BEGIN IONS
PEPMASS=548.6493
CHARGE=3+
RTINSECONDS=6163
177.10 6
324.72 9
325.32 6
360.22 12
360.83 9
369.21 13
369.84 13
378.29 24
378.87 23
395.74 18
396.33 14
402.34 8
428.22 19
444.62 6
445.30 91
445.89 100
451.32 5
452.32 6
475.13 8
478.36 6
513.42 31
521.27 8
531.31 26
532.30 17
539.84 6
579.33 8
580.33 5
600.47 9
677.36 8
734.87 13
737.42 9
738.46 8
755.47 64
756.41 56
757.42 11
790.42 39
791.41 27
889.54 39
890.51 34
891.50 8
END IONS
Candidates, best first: {"(tmtpro)-WDALVPVLPATSA": 0.90}
PTMs: a TMTpro tag on the N-terminus
Bond coverage: 4 of 12
Species: Streptomyces formicae
Marked peaks: y2 at 177.10; b4(2+) at 395.74; y5-H2O at 428.22; b5(2+) at 445.30; b3 at 677.36; b11(2+) at 734.87; y8-H2O at 737.42; y8 at 755.47; b4 at 790.42; b5 at 889.54

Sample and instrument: Biological source: Streptomyces formicae. The sample: material: whole-cell biomass; medium: SFM agar; time: 5 days growth. The enzyme used for digestion was trypsin. MS/MS on Orbitrap Eclipse, fragmentation by CID. Fragment m/z values are accurate only to about 0.5.